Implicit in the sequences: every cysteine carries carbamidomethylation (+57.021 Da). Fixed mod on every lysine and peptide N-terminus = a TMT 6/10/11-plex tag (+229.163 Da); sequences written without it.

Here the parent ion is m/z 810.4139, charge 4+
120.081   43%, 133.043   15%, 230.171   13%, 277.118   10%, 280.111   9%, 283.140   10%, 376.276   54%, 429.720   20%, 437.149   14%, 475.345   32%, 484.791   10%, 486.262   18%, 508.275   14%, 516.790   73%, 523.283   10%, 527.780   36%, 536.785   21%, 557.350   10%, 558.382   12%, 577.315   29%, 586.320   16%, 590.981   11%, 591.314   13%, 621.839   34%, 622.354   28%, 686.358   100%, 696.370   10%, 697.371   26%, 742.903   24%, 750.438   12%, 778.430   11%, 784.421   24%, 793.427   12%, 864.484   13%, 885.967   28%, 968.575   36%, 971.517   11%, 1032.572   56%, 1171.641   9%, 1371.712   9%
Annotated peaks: y1 +K = 376.276, y2 +V = 475.345, y4 +QM[Oxidation] = 750.438, y5 +N = 864.484, y7 +PA = 1032.572, y7++ = 516.790, b5++ = 429.720, b6 +L = 971.517, b6++ = 486.262, b7++ +T = 536.785, b8 +V = 1171.641, b8++ = 586.320, b9++ +A = 621.839, b10 +E = 1371.712, b10++ = 686.358, b11++ +I = 742.903, b12++ +T = 793.427, b14++ +NA = 885.967, y3-CH4SO = 558.382, y7-CH4SO = 968.575, y7-CH4SO++ = 484.791, y7-NH3++ = 508.275, b7-H2O++ = 527.780, b8-H2O++ = 577.315, b12-H2O++ = 784.421, int. FE = 277.118, int. PAN = 283.140, int. CFE = 437.149, immonium F = 120.081, immonium C(cam) = 133.043, whole tag = 230.171
Likeliest peptide: AYHEQLTVAEITNACFEPANQM[Oxidation]VK
P(correct): 0.99
Chemical formula: C136[13C]8H226N34[15N]2O44S2 | Precursor error: +1.9 ppm | Intensity explained: 86% | Cleavages seen: 14 of 23 | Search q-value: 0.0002 | Protein: Tubulin alpha-1C chain (Tuba1c, Q6AYZ1) | Position in protein: 281-304 | Protein's organism: Rattus norvegicus | Measured neutral mass: 3237.626 Da | Residues the ladder does not order: A1-Q5, N13-A14, C15-E17, P18-A19, Q21-M22

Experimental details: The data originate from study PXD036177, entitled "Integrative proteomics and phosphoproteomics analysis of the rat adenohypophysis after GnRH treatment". organism=Rattus norvegicus. Experimental condition: material: adenohypophysis; multiplexed conditions: negative control and GnRH (gonadorelin) treated. Digestion was done with trypsin. The spectra come from Q Exactive HF, and fragmentation was by HCD.